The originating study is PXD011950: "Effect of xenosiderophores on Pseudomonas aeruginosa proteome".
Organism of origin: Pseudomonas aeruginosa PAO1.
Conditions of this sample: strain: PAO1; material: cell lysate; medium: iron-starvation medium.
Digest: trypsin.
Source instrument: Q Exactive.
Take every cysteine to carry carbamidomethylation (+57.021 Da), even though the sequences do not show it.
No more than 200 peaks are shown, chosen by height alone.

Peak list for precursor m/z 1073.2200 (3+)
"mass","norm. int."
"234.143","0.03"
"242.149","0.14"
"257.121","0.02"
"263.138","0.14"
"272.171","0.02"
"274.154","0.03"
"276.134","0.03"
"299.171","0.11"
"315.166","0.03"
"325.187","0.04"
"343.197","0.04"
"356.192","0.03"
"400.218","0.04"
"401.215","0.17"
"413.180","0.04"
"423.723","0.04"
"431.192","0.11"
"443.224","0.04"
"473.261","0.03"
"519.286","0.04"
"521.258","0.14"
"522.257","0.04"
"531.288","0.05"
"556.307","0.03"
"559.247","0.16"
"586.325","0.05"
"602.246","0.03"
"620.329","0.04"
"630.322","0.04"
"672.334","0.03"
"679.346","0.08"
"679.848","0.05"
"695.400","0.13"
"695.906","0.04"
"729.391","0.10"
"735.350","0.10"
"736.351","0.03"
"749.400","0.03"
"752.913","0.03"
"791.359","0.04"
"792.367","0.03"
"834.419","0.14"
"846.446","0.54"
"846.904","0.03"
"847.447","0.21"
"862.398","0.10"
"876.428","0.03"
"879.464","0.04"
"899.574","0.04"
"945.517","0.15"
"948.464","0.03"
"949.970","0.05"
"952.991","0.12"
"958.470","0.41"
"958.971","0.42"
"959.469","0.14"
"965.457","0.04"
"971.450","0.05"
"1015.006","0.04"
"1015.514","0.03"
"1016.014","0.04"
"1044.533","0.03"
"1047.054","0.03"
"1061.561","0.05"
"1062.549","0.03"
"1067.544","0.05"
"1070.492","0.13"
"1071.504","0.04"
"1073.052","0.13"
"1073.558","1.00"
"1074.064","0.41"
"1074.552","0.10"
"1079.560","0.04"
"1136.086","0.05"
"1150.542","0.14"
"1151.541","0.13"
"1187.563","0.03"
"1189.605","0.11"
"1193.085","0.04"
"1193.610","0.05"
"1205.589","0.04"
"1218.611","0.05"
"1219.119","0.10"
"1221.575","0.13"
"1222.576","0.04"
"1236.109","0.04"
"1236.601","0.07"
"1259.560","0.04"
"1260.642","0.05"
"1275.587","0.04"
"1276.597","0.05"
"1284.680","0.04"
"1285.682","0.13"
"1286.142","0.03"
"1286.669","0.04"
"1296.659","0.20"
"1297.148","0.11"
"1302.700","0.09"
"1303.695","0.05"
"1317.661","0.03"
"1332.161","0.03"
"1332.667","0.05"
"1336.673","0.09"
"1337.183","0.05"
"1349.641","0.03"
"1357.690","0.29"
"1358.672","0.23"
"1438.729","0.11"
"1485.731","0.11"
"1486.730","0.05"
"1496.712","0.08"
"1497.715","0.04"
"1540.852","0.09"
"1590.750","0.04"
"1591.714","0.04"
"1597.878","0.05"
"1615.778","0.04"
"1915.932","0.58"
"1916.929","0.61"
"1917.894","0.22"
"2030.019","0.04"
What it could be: {"AGLTGFTVSNLQIPGFEQPWEVPYGKPER": "almost certain, 99%"}
Elemental formula: C149H221N37O43 | Calculated monoisotopic mass: 3216.6244 Da | Mass error: +4.3 ppm | Explained intensity: 49% | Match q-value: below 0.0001 | Species: Pseudomonas aeruginosa | Precursor neutral mass: 3216.638 Da | Order taken from the database: A1-L3, F6-V8, P14-E17, W20-E21, G25-K26, P27-R29
Labelled peaks: 242.149 -> b3+ | 315.166 -> SNL internal | 325.187 -> b4-H2O+ | 343.197 -> b4+ | 356.192 -> NLQ internal | 400.218 -> b5+ | 401.215 -> y3+ | 413.180 -> PWE internal | 423.723 -> y7++ | 431.192 -> PGFE internal | 443.224 -> SNLQ internal | 473.261 -> y8++ | 559.247 -> PGFEQ internal | 586.325 -> y5+ | 630.322 -> b7-H2O+ | 672.334 -> PYGKPE internal | 679.346 -> y11++ | 679.848 -> y11++ isotope | 729.391 -> b8-H2O+ | 749.400 -> y6+ | 834.419 -> b9+ | 846.446 -> y7+ | 847.447 -> y7+ isotope | 945.517 -> y8+ | 948.464 -> b10+ | 949.970 -> y16-NH3++ | 958.470 -> y16++ | 958.971 -> y16++ isotope | 959.469 -> y16++ 2nd isotope | 1015.006 -> y17++ | 1015.514 -> y17++ isotope | 1016.014 -> y17++ 2nd isotope | 1044.533 -> b11-NH3+ | 1061.561 -> b11+ | 1067.544 -> precursor-NH3+++ | 1189.605 -> b12+ | 1236.109 -> y21++ | 1236.601 -> y21++ isotope | 1260.642 -> y10+ | 1284.680 -> b13-H2O+ | 1285.682 -> b13-NH3+ | 1302.700 -> b13+ | 1303.695 -> b13+ isotope | 1357.690 -> y11+ | 1485.731 -> y12+ | 1486.730 -> y12+ isotope | 1915.932 -> y16+ | 1916.929 -> y16+ isotope